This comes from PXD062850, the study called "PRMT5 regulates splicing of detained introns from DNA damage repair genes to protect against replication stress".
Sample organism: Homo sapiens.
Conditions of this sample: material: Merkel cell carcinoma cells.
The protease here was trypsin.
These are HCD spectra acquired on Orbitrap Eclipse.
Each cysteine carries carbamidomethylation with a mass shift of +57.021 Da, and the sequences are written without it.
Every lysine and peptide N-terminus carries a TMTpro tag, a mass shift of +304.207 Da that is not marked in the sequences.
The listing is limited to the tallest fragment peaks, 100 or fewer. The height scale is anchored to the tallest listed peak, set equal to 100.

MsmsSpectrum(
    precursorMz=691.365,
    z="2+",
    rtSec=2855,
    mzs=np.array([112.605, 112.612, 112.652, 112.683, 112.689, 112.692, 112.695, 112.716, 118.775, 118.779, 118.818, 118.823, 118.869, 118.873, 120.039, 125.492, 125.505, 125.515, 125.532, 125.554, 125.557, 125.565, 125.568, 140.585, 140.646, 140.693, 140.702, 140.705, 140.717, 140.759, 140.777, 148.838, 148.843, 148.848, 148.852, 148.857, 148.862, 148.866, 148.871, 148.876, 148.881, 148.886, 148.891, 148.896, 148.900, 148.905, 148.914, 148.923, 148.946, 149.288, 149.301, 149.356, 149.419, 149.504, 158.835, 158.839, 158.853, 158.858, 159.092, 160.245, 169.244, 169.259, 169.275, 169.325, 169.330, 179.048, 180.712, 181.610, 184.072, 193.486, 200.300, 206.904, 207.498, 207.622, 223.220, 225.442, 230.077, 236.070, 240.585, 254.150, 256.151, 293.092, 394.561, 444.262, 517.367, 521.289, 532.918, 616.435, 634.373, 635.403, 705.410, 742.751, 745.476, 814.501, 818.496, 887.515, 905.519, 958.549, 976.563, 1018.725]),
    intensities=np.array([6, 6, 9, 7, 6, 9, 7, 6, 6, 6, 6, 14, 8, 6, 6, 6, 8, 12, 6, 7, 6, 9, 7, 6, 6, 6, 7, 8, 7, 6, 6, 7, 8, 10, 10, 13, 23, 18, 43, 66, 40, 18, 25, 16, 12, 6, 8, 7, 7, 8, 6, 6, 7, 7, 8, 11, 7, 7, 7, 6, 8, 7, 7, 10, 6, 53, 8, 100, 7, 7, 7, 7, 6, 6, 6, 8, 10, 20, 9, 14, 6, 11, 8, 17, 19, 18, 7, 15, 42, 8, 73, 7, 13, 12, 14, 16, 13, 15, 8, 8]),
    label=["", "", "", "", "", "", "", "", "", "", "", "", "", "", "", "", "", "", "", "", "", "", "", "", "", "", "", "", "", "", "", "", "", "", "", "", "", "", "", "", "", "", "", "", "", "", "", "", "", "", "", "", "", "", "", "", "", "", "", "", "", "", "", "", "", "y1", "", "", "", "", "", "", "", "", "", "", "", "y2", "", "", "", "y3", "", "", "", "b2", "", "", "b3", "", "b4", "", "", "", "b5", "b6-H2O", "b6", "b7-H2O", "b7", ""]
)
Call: SELALSALGGC (good)
Modifications: only the fixed ones; Theoretical neutral mass: 1380.7244 Da; Matched intensity: 22%; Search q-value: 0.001; Peptide ends: one end was not made by the enzyme